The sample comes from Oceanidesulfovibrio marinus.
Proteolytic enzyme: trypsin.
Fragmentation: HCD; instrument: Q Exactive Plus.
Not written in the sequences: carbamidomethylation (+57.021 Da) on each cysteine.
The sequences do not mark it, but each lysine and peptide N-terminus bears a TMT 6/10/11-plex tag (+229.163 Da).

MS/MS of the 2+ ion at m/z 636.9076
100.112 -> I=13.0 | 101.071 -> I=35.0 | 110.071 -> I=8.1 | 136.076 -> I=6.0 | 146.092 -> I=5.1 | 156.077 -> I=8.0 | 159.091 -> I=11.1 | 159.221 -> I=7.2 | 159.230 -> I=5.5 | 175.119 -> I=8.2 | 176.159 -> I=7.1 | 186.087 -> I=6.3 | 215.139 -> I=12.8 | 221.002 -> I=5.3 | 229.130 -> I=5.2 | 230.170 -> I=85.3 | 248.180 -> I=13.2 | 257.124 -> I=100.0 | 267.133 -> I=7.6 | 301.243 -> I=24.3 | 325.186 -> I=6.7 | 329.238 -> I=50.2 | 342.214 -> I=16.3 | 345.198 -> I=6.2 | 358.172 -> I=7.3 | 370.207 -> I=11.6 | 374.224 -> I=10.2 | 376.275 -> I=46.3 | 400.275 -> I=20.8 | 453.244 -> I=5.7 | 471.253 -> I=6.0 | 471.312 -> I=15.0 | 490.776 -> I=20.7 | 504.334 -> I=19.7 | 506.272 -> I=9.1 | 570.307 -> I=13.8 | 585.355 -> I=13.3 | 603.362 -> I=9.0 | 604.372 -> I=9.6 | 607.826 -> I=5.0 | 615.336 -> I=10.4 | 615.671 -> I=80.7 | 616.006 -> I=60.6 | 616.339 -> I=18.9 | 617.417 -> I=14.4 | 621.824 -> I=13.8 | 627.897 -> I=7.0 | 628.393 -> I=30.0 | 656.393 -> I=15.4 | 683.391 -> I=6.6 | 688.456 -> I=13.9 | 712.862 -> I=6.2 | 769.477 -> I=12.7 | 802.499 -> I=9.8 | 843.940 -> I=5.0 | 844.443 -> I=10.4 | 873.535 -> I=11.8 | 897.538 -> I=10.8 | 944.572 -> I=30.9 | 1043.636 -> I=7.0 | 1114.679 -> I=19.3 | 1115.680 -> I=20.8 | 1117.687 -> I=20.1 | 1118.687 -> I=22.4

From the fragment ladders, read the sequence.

Precursor m/z 636.9076 at 2+ works out to 1271.801 Da neutral mass.

The y ladder begins at 19.018 (water plus a proton) and is read from the C-terminus:
y1 376.275: +357.257 = K(+229.16)
y2 504.334: +128.059 = Q
y3 617.417: +113.083 = L/I
y4 688.456: +71.039 = A
y5 802.499: +114.043 = N
y6 873.535: +71.036 = A
y7 944.572: +71.037 = A
Delta mass, final y ion to intact peptide (MH+): 328.24 = V with the terminal +229.16

Stepping through the b ions from the N-terminus, beginning from a proton (1.007):
b1 329.238: +328.231 = V with the terminal +229.16
b2 400.275: +71.037 = A
b3 471.312: +71.037 = A
b4 585.355: +114.043 = N
b5 656.393: +71.038 = A
b6 769.477: +113.084 = L/I
b7 897.538: +128.061 = Q
Spacing between the final b ion and MH+ minus water: 357.26 = K(+229.16)

Match = VAANALQK, mass (calc.) = 1271.797 Da. The masses do not tell L from I, so that choice is not read from the ladders.

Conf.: 99%
Fragment ions: y1 = 376.28; y2 = 504.33; y3 = 617.42; y4 = 688.46; y5 = 802.50; y6 = 873.54; y7 = 944.57; b1 = 329.24; b2 = 400.28; b3 = 471.31; b4 = 585.36; b5 = 656.39; b6 = 769.48; b7 = 897.54; a1 = 301.24; p-18(2+) = 627.90; p-17(2+) = 628.39; internal-AAN = 257.12; internal-ANAL = 370.21; immonium Q = 101.07; cleaved tag = 230.17